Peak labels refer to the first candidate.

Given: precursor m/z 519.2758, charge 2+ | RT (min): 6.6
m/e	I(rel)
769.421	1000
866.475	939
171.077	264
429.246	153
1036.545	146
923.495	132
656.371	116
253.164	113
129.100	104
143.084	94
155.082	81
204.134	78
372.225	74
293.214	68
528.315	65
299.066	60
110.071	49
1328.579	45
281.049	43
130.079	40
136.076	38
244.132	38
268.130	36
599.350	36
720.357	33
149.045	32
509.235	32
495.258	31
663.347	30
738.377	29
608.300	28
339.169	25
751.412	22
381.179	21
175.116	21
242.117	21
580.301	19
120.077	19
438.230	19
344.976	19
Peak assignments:
204.13 y2
372.23 y4
429.25 y5
528.32 y6
155.08 b2
242.12 b3
339.17 b4
Candidate: PGSPGNVGPAGK
Confidence: 90%
Other possibilities: nothing close
PTMs: none | Formula: C44H72N14O15 | Calculated monoisotopic mass: 1036.5302 Da | Mass error: +6.6 ppm | Intensity explained: 12% | Cleavages seen: 7 of 11 | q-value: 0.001 | Termini: one end was not made by the enzyme

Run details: Proteolysis was carried out with trypsin.